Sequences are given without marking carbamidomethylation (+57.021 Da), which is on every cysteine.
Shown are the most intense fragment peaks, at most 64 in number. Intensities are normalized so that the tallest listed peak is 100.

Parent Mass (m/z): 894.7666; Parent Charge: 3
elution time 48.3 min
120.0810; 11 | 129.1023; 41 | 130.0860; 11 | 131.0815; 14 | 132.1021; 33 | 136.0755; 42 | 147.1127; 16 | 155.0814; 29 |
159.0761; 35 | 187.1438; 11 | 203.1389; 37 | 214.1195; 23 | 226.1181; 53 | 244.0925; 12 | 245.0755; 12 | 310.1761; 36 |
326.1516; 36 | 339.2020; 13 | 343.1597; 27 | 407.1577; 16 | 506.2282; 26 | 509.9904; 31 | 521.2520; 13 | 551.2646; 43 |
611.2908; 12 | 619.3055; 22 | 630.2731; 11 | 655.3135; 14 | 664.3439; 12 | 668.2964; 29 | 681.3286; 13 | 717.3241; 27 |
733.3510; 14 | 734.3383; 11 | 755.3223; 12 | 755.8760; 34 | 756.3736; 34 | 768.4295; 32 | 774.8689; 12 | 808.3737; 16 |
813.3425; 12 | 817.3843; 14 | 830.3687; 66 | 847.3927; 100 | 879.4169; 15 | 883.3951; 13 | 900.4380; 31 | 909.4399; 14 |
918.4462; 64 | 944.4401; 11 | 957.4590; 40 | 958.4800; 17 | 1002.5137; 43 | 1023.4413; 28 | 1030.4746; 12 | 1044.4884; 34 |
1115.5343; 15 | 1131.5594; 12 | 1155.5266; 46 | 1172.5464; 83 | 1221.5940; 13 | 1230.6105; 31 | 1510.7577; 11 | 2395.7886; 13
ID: VNEYLNNPPMPGALGASGSSGHELSAL 0.99
Modifications: none
Chemical formula: C115H180N32O40S
Monoisotopic mass: 2681.2755 Da
Error: +0.9 ppm
Explained intensity: 64%
Protein match: Proteasomal ubiquitin receptor ADRM1 (ADRM1, Q16186)
Protein's organism: Homo sapiens
Neutral mass: 2681.278 Da
Marked peaks: AS-CO internal at 131.0815 | y1 at 132.1021 | imm. Y at 136.0755 | PG internal at 155.0814 | AS internal at 159.0761 | y2 at 203.1389 | b2 at 214.1195 | PGA internal at 226.1181 | NE internal at 244.0925 | PPM internal at 326.1516 | PGAL internal at 339.2020 | b3 at 343.1597 | NEY internal at 407.1577 | b4 at 506.2282 | PPMPGA internal at 551.2646 | b5 at 619.3055 | b6 at 733.3510 | y17²⁺ at 755.8760 | y17²⁺ 13C at 756.3736 | b7-NH3 at 830.3687 | b7 at 847.3927 | y9 at 900.4380 | y20-H2O²⁺ at 909.4399 | y20²⁺ at 918.4462 | b8 at 944.4401 | y10 at 957.4590 | y11 at 1044.4884 | y12 at 1115.5343 | b10-NH3 at 1155.5266 | b10 at 1172.5464 | b14 at 1510.7577

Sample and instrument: The sample under study is from Homo sapiens. Fragmentation by HCD.